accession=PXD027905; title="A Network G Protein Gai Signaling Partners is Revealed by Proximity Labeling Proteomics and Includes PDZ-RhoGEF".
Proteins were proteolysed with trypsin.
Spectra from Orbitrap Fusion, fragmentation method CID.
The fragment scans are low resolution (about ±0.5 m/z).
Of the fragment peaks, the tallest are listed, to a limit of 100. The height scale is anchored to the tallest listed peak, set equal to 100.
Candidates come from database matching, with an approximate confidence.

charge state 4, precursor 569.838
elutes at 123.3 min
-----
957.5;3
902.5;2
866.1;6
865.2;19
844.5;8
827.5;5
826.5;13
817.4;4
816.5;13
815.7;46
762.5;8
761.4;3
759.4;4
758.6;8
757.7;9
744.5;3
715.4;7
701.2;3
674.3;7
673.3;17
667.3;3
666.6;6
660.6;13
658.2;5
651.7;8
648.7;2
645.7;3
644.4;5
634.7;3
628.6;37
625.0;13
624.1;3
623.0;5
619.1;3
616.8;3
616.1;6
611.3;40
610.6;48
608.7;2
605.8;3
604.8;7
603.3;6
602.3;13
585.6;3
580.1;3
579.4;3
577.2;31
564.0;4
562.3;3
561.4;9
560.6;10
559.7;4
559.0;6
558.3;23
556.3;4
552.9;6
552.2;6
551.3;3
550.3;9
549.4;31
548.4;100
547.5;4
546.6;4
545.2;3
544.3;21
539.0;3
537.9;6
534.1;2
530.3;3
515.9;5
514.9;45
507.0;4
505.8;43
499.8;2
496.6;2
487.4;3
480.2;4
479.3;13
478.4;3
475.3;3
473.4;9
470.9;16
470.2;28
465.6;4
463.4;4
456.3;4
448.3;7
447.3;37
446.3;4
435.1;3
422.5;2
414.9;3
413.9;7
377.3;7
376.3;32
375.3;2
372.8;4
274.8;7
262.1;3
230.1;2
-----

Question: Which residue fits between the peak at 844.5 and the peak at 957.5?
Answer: Delta = 113.0; match: leucine or isoleucine (L/I) (residue mass 113.1).

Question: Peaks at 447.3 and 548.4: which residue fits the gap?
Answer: The spacing comes out at 101.1. That corresponds to threonine (T), residue mass 101.0.

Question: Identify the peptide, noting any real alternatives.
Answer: [+229.1629]-LEGDLSLAEK[+229.1629]DVTAK[+229.1629] 95%

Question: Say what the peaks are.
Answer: 376.3 -> y1, 447.3 -> y2, 548.4 -> y3, 762.5 -> y5, 560.6 -> y6++, 625.0 -> y7++, 660.6 -> y8++, 644.4 -> b4, 844.5 -> b6, 957.5 -> b7, 479.3 -> b7++, 514.9 -> b8++, 815.7 -> b11++, 865.2 -> b12++, 826.5 -> b6-H2O, 505.8 -> b8-H2O++, 757.7 -> b5 or b10++, 377.3 -> y1 13C, 448.3 -> y2 13C, 549.4 -> y3 13C, 827.5 -> b6-H2O 13C

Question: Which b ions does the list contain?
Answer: b4, b6, b7, b8, b11 and b12.

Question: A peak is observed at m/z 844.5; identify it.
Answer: m/z 844.5 is identified as b6, representing the first 6 residues (LEGDLS), charge 1+.

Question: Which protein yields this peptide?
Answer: Protein AHNAK2 (AHNAK2, Q8IVF2), residues 3455 to 3469.